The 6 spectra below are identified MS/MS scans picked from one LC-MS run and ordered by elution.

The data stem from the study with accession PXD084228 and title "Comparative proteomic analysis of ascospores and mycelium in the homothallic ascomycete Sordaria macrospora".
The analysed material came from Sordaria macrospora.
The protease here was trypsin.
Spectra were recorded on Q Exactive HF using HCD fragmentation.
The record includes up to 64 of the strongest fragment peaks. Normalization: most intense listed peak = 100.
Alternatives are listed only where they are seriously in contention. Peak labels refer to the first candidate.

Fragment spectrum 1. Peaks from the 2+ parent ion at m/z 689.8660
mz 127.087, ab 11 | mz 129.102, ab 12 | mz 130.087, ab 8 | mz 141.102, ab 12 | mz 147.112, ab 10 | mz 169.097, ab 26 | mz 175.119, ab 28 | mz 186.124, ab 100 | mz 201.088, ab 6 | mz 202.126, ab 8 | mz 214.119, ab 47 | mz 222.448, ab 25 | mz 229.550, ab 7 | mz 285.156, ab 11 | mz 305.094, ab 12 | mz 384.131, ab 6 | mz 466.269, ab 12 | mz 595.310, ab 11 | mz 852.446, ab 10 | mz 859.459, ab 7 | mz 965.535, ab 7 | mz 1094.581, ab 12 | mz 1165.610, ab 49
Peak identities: y1-H2O at 129.102, y1-NH3 at 130.087, y1 at 147.112, a2 at 186.124, int(AE) at 201.088, b2 at 214.119, b3 at 285.156, y4 at 466.269, y5 at 595.310, y7 at 852.446, y8 at 965.535, y9 at 1094.581, y10 at 1165.610
Putative IDs: {"NVAELEKEYGVK": 0.99}

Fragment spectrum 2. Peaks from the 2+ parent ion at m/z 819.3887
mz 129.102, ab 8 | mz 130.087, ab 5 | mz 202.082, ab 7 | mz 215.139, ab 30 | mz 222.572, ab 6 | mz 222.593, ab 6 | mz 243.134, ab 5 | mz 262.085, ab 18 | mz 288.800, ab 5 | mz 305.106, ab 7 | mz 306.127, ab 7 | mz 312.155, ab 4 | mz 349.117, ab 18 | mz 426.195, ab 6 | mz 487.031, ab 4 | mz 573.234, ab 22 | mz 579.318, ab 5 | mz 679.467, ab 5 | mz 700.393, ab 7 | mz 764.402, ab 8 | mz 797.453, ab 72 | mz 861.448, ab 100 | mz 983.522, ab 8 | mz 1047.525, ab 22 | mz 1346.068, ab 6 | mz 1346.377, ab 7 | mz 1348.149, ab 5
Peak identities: y1-H2O at 129.102, y1-NH3 at 130.087, int(SN) at 202.082, a2 at 215.139, b2 at 243.134, int(NM(ox)) at 262.085, b3-H2O at 312.155, int(SNM(ox)) at 349.117, b4-H2O at 426.195, b5-H2O at 573.234, y5 at 579.318, y7 at 764.402, y8-CH4SO at 797.453, y8 at 861.448, y9 at 1047.525
Putative IDs: {"EISNM(ox)WPGQAM(ox)TLK": 0.90}

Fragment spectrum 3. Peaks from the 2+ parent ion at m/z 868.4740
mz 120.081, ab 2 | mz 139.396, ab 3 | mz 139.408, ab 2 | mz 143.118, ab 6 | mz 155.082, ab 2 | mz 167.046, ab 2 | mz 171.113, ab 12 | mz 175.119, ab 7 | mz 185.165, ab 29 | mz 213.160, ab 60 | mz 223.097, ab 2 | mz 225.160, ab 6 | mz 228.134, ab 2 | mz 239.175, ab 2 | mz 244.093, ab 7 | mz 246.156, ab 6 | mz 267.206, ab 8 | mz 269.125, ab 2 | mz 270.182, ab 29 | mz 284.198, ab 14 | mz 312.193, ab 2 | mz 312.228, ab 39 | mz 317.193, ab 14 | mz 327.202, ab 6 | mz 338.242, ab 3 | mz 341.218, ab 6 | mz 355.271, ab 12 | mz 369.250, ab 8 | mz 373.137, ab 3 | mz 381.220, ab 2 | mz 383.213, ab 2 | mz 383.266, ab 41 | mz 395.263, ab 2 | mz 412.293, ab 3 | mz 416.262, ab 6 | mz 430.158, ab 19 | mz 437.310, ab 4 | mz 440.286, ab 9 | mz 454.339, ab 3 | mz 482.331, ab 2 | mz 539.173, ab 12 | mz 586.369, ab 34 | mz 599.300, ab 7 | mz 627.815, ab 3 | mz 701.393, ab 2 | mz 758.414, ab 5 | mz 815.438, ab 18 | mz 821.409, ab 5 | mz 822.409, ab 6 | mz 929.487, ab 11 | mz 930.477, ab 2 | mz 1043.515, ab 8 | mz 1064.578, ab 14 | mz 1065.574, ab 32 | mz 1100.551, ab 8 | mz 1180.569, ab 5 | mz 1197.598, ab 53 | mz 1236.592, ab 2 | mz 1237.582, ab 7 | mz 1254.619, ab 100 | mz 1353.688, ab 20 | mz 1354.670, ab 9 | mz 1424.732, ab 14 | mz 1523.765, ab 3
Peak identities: int(VA-CO) at 143.118, int(GP) at 155.082, int(VA) at 171.113, y1 at 175.119, a2 at 185.165, b2 at 213.160, int(AVG) at 228.134, y2 at 246.156, int(PGN) at 269.125, int(VAV) at 270.182, int(LVA) at 284.198, b3 at 312.228, y3 at 317.193, int(VAVG) at 327.202, int(GLVA) at 341.218, a4 at 355.271, b4 at 383.266, y4 at 416.262, a5 at 454.339, b5 at 482.331, y6 at 586.369, y13++ at 599.300, y14++ at 627.815, y7 at 701.393, y8 at 758.414, y9 at 815.438, y10 at 929.487, y11 at 1043.515, y12 at 1100.551, y13-NH3 at 1180.569, y13 at 1197.598, y14-NH3 at 1237.582, y14 at 1254.619, y15 at 1353.688, y16 at 1424.732
Putative IDs: {"VLVAVGPGNNGGDGLVAAR": 0.99}

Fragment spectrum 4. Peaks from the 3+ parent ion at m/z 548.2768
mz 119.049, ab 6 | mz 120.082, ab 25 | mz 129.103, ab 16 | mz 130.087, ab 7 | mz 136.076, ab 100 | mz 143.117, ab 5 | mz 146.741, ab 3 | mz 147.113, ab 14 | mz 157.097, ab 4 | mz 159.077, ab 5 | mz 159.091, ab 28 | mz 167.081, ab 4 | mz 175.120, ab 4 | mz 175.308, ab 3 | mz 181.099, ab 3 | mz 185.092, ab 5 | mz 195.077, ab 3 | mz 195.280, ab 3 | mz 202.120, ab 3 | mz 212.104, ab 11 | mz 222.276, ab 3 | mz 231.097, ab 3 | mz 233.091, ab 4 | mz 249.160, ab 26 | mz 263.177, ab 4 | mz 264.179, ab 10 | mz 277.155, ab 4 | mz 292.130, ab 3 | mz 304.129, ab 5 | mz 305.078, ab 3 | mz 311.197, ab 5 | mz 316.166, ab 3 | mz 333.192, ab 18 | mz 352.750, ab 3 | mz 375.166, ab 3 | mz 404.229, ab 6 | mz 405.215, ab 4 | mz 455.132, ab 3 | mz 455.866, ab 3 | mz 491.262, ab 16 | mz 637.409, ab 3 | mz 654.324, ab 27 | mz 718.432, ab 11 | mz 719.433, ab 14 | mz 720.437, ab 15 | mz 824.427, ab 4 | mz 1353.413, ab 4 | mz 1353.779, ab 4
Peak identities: y1-H2O at 129.103, y1-NH3 at 130.087, immonium Y at 136.076, y1 at 147.113, int(PS-CO) at 157.097, int(SA) at 159.077, immonium W at 159.091, int(PS-H2O) at 167.081, int(PS) at 185.092, int(TE) at 231.097, a2 at 249.160, b2 at 277.155, int(YQ) at 292.130, y2-NH3 at 316.166, y2 at 333.192, y3 at 404.229, b3 at 405.215, y4 at 491.262, y5 at 654.324, y7 at 824.427
Putative IDs: {"LYQTEPSGIYSAWK": 0.99}

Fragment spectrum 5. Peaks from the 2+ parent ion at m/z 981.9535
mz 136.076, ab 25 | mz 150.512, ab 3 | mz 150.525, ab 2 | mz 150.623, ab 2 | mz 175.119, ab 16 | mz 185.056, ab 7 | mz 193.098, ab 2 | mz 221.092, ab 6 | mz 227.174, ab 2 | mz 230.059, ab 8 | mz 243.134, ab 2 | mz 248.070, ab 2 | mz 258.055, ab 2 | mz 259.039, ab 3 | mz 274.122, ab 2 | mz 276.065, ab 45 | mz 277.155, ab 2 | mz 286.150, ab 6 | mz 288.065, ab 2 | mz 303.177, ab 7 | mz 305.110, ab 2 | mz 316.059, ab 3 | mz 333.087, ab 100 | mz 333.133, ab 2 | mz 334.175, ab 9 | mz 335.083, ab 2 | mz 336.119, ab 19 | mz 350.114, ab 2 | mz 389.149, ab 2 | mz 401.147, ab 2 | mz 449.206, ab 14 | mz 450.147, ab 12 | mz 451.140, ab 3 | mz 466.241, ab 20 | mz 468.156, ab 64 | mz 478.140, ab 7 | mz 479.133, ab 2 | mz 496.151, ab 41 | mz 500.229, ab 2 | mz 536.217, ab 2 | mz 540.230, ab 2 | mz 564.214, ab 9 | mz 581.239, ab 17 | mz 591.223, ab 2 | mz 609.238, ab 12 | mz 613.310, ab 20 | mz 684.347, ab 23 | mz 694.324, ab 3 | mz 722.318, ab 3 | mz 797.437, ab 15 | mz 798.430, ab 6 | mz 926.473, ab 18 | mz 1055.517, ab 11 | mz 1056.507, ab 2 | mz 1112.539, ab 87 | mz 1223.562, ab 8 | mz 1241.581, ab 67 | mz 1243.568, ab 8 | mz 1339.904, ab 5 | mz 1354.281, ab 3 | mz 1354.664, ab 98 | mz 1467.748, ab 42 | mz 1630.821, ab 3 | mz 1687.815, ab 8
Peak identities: immonium Y at 136.076, y1 at 175.119, int(GY-CO) at 193.098, int(GY) at 221.092, int(IL) at 227.174, int(LE) at 243.134, a2 at 248.070, b2-H2O at 258.055, b2 at 276.065, int(YI) at 277.155, y2-NH3 at 286.150, y2 at 303.177, b3 at 333.087, int(GYI) at 334.175, int(DGY) at 336.119, int(DGYI) at 449.206, y3 at 466.241, a4 at 468.156, b4-H2O at 478.140, b4 at 496.151, a5 at 581.239, b5-H2O at 591.223, b5 at 609.238, y4 at 613.310, y5 at 684.347, a6 at 694.324, b6 at 722.318, y6 at 797.437, y7 at 926.473, y8 at 1055.517, y9 at 1112.539, y10-H2O at 1223.562, y10 at 1241.581, y11 at 1354.664, y12 at 1467.748, y13 at 1630.821
Putative IDs: {"C(cam)DGYILEGEELAFYQR": 0.99}

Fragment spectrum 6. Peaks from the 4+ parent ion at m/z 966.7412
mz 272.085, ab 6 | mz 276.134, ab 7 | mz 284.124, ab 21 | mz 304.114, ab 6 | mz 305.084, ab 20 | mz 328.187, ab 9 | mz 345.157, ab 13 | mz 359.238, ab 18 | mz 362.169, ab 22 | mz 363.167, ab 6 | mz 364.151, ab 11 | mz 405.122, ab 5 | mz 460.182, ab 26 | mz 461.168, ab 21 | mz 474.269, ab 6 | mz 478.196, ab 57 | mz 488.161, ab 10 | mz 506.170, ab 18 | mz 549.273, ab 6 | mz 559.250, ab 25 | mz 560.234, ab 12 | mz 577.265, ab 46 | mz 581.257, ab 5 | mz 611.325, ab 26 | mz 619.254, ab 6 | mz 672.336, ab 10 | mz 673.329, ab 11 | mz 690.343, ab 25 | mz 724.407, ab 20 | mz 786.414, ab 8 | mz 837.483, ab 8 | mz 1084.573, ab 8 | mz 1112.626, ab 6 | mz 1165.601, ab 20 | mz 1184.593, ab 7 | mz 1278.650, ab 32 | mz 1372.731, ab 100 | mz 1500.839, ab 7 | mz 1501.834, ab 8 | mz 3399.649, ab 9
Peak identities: int(FQ) at 276.134, int(PEG) at 284.124, int(TDS) at 304.114, int(DVI) at 328.187, b3-H2O at 345.157, y3 at 359.238, int(FDV) at 362.169, b3 at 363.167, int(TFD) at 364.151, int(DSSD) at 405.122, b4-H2O at 460.182, b4-NH3 at 461.168, y4 at 474.269, b4 at 478.196, b5-H2O at 559.250, b5-NH3 at 560.234, b5 at 577.265, int(PEGPAE) at 581.257, y5 at 611.325, b6-H2O at 672.336, b6-NH3 at 673.329, b6 at 690.343, y6 at 724.407, b7-NH3 at 786.414, y7 at 837.483, y9 at 1112.626, y20++ at 1165.601, y22++ at 1278.650, y11 at 1372.731, y12 at 1500.839, y12 isotope at 1501.834
Putative IDs: {"NTFDVIITDSSDPEGPAESLFQKPYFQLLHDALR": 0.90}